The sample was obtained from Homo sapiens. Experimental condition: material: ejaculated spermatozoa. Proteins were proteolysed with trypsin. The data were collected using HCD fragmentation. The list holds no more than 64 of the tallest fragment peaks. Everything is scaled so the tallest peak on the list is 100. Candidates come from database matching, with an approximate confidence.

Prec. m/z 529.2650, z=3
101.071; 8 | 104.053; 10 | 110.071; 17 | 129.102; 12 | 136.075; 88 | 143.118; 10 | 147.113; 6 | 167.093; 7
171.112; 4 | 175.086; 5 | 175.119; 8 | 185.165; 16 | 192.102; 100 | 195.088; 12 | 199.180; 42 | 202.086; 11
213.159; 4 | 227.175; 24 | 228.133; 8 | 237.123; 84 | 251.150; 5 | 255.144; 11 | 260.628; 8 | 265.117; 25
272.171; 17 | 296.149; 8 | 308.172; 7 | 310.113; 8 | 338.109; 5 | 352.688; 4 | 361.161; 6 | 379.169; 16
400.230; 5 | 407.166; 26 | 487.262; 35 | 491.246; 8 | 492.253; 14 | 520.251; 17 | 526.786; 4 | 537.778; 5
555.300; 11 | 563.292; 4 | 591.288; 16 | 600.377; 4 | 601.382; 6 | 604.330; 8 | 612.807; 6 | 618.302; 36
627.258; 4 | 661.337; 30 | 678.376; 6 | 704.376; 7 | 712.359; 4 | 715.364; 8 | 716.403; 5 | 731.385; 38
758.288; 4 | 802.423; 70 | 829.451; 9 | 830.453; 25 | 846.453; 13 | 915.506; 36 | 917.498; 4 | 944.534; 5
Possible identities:
  YTPDGHLALMSQPR (prob. 99%)
PTMs: none
Molecular formula: C69H108N20O21S
Calculated mass: 1584.7719 Da
Explained intensity: 60%
Bond coverage: 12 of 13
Protein: Succinyl-CoA:3-ketoacid coenzyme A transferase 2, mitochondrial (OXCT2, Q9BYC2)
Organism: Homo sapiens
Neutral mass: 1584.773 Da
Peak annotations: immonium Q at 101.071, immonium M at 104.053, immonium H at 110.071, immonium Y at 136.075, internal-GH-CO at 167.093, y1 at 175.119, internal-GH at 195.088, a2 at 237.123, internal-HL at 251.150, y2-NH3 at 255.144, b2 at 265.117, y2 at 272.171, internal-GHL at 308.172, internal-DGH at 310.113, y3 at 400.230, internal-PDGH at 407.166, y4 at 487.262, internal-PDGHL at 520.251, y9++ at 526.786, y10++ at 555.300, internal-PDGHLA at 591.288, y11++ at 612.807, y5 at 618.302, y12++ at 661.337, y6 at 731.385, y7 at 802.423, y8 at 915.506